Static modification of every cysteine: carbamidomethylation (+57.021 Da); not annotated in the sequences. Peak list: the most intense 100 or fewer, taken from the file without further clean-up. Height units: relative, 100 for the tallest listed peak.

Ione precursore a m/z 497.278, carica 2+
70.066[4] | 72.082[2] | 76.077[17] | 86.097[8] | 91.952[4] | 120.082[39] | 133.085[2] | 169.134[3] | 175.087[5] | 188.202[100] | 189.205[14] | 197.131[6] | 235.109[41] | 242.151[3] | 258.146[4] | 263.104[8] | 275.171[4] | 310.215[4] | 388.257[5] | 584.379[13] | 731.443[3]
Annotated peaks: y2 at 275.17, y3 at 388.26, y5 at 584.38, y6 at 731.44, b2 at 263.10, y2-NH3 at 258.15, a2 at 235.11, internal PV-CO at 169.13, internal PV at 197.13, internal LQ at 242.15, internal PVL at 310.22, P immonium at 70.07, V immonium at 72.08, L/I immonium at 86.10, F immonium at 120.08
Top hit: DFFPVLQK
Certainty: almost certain, 98%
Other possibilities: none
Mods: none
Elemental formula: C49H72N10O12
Intensity explained: 51%
Cleavages seen: 4 of 7
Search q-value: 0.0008
Protein match: PXMP2/4 family protein 1 (DDB_G0277335, Q54ZX5)
Residues: 131-138
Taxon: Dictyostelium discoideum
Neutral mass: 992.541 Da

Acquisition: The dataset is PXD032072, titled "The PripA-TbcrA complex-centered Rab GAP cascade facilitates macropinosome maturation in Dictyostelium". Organism: Dictyostelium discoideum. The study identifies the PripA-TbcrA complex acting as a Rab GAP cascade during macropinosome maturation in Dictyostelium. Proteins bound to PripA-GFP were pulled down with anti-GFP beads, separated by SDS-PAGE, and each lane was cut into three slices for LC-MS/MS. Digestion protease: trypsin. Instrument: Q Exactive; fragmentation: HCD.